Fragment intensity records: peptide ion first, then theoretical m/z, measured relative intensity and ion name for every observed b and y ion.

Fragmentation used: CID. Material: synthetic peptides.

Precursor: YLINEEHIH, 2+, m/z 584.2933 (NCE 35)
[891.432,999] <y7>, [778.348,909] <y6>, [277.155,679] <b2>, [446.220,619] <y7(2+)>, [535.262,270] <y4>, [664.305,250] <y5>, [390.239,150] <b3>, [1012.510,150] <b8>, [406.220,120] <y3>, [269.161,80] <y2>,
[504.282,80] <b4>, [502.762,70] <y8(2+)>, [633.324,60] <b5>, [899.426,60] <b7>, [506.759,50] <b8(2+)>, [762.367,40] <b6>, [1004.516,20] <y8>

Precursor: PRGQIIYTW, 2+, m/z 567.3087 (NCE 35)
[665.409,999] <b6>, [828.473,939] <b7>, [306.145,649] <y2>, [929.520,639] <b8>, [205.097,539] <y1>, [465.264,490] <b8(2+)>, [469.208,380] <y3>, [552.325,380] <b5>, [414.740,140] <b7(2+)>, [439.241,70] <b4>,
[582.292,50] <y4>, [254.161,40] <b2>, [333.208,40] <b6(2+)>, [276.666,30] <b5(2+)>, [518.782,30] <y8(2+)>, [695.376,20] <y5>, [880.456,20] <y7>

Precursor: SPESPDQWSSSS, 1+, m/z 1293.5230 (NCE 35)
[893.364,999] <y8>, [980.396,699] <y9>, [927.384,689] <b8>, [1188.480,569] <b11>, [1014.416,400] <b9>, [741.305,360] <b7>, [1101.448,350] <b10>, [1206.491,180] <y11>, [613.246,140] <b6>, [681.284,130] <y6>,
[1109.438,130] <y10>, [553.225,10] <y5>, [796.311,10] <y7>